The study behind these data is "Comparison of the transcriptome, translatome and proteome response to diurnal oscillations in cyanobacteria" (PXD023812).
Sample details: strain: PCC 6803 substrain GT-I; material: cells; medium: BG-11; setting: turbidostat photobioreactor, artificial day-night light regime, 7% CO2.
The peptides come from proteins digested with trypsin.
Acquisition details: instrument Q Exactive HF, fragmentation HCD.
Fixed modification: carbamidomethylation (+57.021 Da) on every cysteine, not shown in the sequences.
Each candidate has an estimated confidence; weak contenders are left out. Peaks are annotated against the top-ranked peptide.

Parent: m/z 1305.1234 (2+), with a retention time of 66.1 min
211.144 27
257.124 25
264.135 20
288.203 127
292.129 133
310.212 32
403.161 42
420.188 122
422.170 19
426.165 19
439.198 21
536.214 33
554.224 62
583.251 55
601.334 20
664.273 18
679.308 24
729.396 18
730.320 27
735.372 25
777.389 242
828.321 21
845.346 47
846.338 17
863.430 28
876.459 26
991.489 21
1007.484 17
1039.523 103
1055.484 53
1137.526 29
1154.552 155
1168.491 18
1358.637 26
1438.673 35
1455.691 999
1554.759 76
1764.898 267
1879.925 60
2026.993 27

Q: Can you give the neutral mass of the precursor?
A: By the relation M = (m/z − 1.00728) × 2, M is 2608.232 Da.

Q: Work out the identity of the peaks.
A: 211.144 internal PL; 257.124 internal QQ; 264.135 a(2); 288.203 y(2); 292.129 b(2); 310.212 internal PLV; 403.161 b(3)-NH3; 420.188 b(3); 426.165 internal YFD; 439.198 internal QYF; 554.224 internal QYFD; 583.251 b(4); 679.308 internal PGFDYV; 730.320 b(5); 777.389 y(6); 828.321 b(6)-NH3; 845.346 b(6); 876.459 y(7); 1039.523 y(8); 1055.484 b(8); 1137.526 b(9)-NH3; 1154.552 b(9); 1358.637 y(11); 1438.673 b(12)-NH3; 1455.691 b(12); 1554.759 y(13); 1764.898 y(15); 1879.925 y(16); 2026.993 y(17)

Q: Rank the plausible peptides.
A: YQQYFDPLVPGFDYVPYNDIR, probability 0.99

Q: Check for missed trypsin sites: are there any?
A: Count: 0.